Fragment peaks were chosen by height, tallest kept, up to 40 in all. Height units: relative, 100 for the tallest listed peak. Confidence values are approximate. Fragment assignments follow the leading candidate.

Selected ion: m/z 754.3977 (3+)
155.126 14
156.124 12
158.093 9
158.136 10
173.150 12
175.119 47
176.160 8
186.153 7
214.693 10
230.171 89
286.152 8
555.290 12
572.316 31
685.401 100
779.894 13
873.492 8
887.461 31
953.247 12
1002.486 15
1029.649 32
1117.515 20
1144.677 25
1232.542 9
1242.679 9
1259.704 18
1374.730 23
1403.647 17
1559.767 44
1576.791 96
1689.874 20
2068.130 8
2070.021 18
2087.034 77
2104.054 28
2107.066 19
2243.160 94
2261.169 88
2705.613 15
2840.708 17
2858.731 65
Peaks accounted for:
158.093	y1-NH3
175.119	y1
230.171	intact tag
286.152	y2-NH3
555.290	y5-NH3
572.316	y5
685.401	y6
779.894	b10-H2O²⁺
887.461	y8
1002.486	y9
1029.649	b5
1117.515	y10
1144.677	b6
1232.542	y11
1242.679	b7-NH3
1259.704	b7
1374.730	b8
1559.767	b10-NH3
1576.791	b10
1689.874	b11
Proposed peptides:
  QK(+229.16)AK(+229.16)DDDDSDIPTAQR [fairly high, 90%]
Molecular formula: C88[13C]8H159N25[15N]2O35 | Intensity explained: 55% | Order not fixed by the main ion series: Q1-D5, S9-D10, P12-Q15

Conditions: The origin of the sample is Homo sapiens. Conditions of this sample: strain: iPSC line with NKX2-1 GFP and SFTPC tdTomato reporters; material: iPSC-derived alveolar epithelial type 2 cells; genotype: doxycycline-inducible KRAS G12D in AAVS1; extract: whole proteome; tmt mix: doxycycline vs vehicle. The proteins were cleaved with trypsin. Mass spectrometer: Q Exactive HF-X. Fragment peaks have been charge-reduced to 1+ wherever their charge could be determined.